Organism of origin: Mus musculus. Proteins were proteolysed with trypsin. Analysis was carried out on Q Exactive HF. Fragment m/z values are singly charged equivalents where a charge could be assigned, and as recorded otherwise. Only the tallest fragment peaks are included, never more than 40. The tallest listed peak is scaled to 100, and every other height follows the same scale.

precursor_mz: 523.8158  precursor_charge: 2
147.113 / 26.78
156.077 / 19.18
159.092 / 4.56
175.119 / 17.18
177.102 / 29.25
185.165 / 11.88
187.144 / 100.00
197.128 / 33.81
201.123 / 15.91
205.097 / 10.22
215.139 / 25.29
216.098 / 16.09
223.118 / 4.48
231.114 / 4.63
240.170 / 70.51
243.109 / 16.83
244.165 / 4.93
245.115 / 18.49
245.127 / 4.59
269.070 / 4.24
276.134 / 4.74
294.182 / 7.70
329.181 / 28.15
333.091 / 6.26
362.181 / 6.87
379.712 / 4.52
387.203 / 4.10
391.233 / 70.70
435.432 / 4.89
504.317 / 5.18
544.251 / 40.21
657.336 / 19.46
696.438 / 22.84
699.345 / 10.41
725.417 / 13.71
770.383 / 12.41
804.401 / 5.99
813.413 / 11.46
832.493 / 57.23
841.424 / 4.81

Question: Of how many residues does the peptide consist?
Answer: It has 9 residues.

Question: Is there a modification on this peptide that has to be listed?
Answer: No, none to report.

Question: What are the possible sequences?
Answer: {"TISQIIPFK": "99%"}

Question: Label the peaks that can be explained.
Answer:
147.113  y1
187.144  a2
197.128  b2-H2O
201.123  internal IS
215.139  b2
216.098  internal SQ
245.127  internal PF
294.182  y2
329.181  internal ISQ
391.233  y3
504.317  y4
832.493  y7